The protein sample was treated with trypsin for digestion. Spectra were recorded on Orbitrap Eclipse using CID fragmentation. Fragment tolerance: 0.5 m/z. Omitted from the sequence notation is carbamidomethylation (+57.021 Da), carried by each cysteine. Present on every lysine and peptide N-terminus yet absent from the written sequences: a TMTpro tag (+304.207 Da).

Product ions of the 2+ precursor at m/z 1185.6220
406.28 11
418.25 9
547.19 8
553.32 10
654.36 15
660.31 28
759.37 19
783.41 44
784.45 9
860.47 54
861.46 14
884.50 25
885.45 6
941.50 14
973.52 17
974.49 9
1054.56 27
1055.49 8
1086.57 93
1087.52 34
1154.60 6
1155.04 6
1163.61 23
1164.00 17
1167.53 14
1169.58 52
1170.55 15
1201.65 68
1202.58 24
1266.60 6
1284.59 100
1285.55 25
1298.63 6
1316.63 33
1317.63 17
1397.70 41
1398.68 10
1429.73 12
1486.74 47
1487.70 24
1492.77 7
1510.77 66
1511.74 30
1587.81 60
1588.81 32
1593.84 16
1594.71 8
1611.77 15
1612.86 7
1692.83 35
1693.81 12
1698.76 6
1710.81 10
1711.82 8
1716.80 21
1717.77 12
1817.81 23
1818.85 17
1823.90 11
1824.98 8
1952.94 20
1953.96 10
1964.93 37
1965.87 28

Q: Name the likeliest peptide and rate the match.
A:
* TFTETGLDDLITVLEGDAR 99%

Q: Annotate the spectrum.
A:
ion	m/z
y4	418.25
y5	547.19
y6	660.31
y7	759.37
y8	860.47
y9	973.52
y10	1086.57
y11	1201.65
y12	1316.63
y13	1429.73
y14	1486.74
y15	1587.81
y16	1716.80
y17	1817.81
y18	1964.93
b1	406.28
b2	553.32
b3	654.36
b4	783.41
b5	884.50
b6	941.50
b7	1054.56
b8	1169.58
b9	1284.59
b10	1397.70
b11	1510.77
b12	1611.77
b13	1710.81
b14	1823.90
b15	1952.94
y12-H2O	1298.63
y16-H2O	1698.76
b9-H2O	1266.60
b11-H2O	1492.77
b12-H2O	1593.84
b13-H2O	1692.83
b4 isotope	784.45
y8 isotope	861.46
b5 isotope	885.45
y9 isotope	974.49
b7 isotope	1055.49
y10 isotope	1087.52
b8 isotope	1170.55
y11 isotope	1202.58
b9 isotope	1285.55
y12 isotope	1317.63
b10 isotope	1398.68
y14 isotope	1487.70
b11 isotope	1511.74
y15 isotope	1588.81
b12-H2O isotope	1594.71
b12 isotope	1612.86
b13-H2O isotope	1693.81
b13 isotope	1711.82
y16 isotope	1717.77
y17 isotope	1818.85
b14 isotope	1824.98
b15 isotope	1953.96
y18 isotope	1965.87

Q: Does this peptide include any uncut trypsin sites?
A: None.